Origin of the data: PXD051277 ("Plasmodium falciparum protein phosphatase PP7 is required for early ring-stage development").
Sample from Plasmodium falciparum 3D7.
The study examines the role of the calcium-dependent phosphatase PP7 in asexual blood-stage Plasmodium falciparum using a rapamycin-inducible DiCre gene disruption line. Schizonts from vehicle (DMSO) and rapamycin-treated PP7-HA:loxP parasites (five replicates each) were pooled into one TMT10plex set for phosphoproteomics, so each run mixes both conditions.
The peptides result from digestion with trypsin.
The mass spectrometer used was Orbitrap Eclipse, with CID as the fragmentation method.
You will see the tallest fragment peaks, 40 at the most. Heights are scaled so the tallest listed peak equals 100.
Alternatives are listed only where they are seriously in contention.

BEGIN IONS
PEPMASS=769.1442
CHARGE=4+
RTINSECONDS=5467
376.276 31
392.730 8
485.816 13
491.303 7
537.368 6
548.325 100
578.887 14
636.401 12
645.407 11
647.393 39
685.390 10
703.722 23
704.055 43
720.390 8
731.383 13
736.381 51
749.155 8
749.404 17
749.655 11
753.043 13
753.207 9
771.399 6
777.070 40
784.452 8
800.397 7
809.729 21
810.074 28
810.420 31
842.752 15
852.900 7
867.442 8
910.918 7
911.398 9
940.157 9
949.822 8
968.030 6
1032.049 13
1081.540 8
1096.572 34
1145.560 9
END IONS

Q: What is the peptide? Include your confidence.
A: [TMT6plex]-K[TMT6plex]K[TMT6plex]ET[Phospho]DEFEQEEEHVGDK[TMT6plex]
ID confidence: 99%
Not ruled out: none

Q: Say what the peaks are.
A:
376.28	y1
392.73	y5++
491.30	y2
537.37	b3++
548.33	y3
578.89	b4-H3PO4++
636.40	b5-H3PO4++
647.39	y4
685.39	b5++
784.45	y5
809.73	b13+++
842.75	b14+++
852.90	y12++
1032.05	b11-H3PO4++
1096.57	b12-H3PO4++
1145.56	b12++

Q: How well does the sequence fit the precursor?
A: The m/z calculates to 769.1439, so the error is +0.4 ppm.